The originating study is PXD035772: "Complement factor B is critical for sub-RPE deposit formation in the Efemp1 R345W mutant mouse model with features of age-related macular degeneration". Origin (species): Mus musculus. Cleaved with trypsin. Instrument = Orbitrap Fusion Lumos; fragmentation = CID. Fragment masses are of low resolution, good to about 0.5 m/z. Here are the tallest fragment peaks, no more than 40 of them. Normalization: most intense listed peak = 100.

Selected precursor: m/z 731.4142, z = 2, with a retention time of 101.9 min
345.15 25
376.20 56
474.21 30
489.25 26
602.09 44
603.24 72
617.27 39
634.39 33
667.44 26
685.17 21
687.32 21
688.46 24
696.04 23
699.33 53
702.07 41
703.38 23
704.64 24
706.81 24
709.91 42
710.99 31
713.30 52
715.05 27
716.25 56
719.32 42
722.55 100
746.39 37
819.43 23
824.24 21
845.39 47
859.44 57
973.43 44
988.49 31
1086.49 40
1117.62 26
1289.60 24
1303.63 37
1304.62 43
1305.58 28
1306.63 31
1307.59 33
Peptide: (tmt)-DEEIEQLK(tmt)
Certainty: toss-up, 50%
Next best: (tmt)-DEEIEQIK(tmt) (toss-up, 50%)
These differ only by I and L, which have the same mass.
Precursor neutral mass: 1460.814 Da
Fragment annotation (top candidate): {"722.55": "precursor-H2O++", "603.24": "b3", "859.44": "y5", "376.20": "y1", "716.25": "b4", "845.39": "b5", "973.43": "b6", "1086.49": "b7", "617.27": "y3", "746.39": "y4", "988.49": "y6", "474.21": "b2", "1117.62": "y7", "489.25": "y2", "345.15": "b1"}